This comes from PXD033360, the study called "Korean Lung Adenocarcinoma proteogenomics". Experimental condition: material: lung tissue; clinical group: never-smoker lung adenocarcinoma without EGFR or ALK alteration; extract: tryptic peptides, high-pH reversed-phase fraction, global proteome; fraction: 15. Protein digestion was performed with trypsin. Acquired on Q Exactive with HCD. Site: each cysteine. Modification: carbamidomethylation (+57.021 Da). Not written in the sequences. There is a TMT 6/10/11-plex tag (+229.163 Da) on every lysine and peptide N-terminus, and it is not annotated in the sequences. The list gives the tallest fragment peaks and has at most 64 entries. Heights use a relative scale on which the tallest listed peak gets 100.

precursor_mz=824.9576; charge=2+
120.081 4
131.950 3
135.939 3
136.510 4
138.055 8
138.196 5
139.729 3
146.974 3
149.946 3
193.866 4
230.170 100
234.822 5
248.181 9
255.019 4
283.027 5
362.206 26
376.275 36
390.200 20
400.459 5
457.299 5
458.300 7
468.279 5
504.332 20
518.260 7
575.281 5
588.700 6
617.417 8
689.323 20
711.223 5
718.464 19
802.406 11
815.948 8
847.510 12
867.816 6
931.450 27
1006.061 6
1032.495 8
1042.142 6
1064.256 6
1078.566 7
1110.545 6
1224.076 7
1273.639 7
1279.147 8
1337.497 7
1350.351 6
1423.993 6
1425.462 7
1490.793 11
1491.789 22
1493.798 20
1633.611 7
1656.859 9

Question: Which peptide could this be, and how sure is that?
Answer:
1. CQGNLETLQK [99%]

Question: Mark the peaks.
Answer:
whole tag 230.170
a1 362.206
y1 376.275
b1 390.200
y2 504.332
b2 518.260
b3 575.281
y3 617.417
b4 689.323
y4 718.464
b5 802.406
precursor-H2O++ 815.948
y5 847.510
b6 931.450
b7 1032.495
b9 1273.639

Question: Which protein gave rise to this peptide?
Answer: General transcription and DNA repair factor IIH helicase subunit XPD (ERCC2, P18074), residues 259 to 268.